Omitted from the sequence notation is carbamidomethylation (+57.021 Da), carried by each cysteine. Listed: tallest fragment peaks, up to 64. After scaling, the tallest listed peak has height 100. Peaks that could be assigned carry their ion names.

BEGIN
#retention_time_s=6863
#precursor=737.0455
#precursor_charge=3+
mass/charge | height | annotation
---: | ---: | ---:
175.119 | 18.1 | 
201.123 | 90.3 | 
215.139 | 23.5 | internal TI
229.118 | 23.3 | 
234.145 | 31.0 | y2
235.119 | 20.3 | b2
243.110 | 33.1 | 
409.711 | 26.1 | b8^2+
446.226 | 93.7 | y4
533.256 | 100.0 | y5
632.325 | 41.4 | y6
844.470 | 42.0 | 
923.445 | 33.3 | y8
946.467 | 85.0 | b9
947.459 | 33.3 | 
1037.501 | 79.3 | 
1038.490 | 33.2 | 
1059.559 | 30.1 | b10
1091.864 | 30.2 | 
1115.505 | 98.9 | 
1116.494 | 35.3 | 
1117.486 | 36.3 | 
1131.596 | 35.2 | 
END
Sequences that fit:
- HPTIGPNTQIINYQVSPDSK (very high, 99%)
Molecular formula: C97H153N27O32
Calculated mass: 2208.1175 Da
Backbone bonds with an ion: 9 of 19
Protein match: Clathrin heavy chain (CHC, B8C8U9)

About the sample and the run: Sample details: organism: Thalassiosira pseudonana; strain: CCMP1335; material: whole cells; treatment: zinc added (no cobalt); time: log phase; medium: EDTA-buffered trace metal seawater medium. The digest was prepared with trypsin. The spectra were recorded on Q Exactive.